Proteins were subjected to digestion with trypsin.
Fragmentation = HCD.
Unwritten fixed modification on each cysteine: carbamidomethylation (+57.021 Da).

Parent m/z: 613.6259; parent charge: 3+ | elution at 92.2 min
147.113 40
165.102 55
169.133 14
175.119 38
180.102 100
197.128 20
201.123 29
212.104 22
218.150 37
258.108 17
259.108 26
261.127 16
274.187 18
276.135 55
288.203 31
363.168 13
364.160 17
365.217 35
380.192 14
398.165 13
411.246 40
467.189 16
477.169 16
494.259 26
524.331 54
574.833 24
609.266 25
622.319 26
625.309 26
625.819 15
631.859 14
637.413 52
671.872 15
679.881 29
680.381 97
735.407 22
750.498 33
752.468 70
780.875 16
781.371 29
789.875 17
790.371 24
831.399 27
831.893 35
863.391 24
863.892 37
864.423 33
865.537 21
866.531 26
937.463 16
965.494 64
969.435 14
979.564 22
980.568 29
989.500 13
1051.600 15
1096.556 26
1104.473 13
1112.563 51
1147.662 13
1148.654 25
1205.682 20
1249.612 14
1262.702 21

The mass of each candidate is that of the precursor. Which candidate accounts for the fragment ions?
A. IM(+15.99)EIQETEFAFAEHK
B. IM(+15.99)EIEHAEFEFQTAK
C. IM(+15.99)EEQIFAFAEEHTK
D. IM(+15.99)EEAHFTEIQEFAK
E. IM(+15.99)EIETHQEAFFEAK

D, namely IM(+15.99)EEAHFTEIQEFAK. b and y ions matched: 4 for A, 6 for B, 4 for C, 15 for D and 6 for E.

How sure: confident, 99%
Matched peaks: 965.494 [y8] | 1112.563 [y9] | 147.113 [y1] | 863.892 [y14++ M+1] | 218.150 [y2] | 365.217 [y3] | 831.893 [y14-CH4SO++ M+1] | 781.371 [y13-NH3++] | 201.123 [y2-NH3] | 831.399 [y14-CH4SO++] | 622.319 [y5] | 625.309 [y10++] | 494.259 [y4] | 790.371 [y13++ M+1] | 863.391 [y14++] | 735.407 [y6] | 197.128 [b2-CH4SO] | 364.160 [b6++] | 789.875 [y13++] | 261.127 [b2] | 467.189 [int. EEAH] | 780.875 [y13-H2O++] | 1249.612 [y10] | 1104.473 [b9]
Probable co-eluting peptide: FQSNPGGPANDIILHVR, charge 3, m/z 612.32; its peaks: 175.119 [y1] | 274.187 [y2] | 276.135 [b2] | 363.168 [b3] | 411.246 [y3] | 524.331 [y4] | 637.413 [y5] | 750.498 [y6] | 979.564 [y8] | 1147.662 [y10]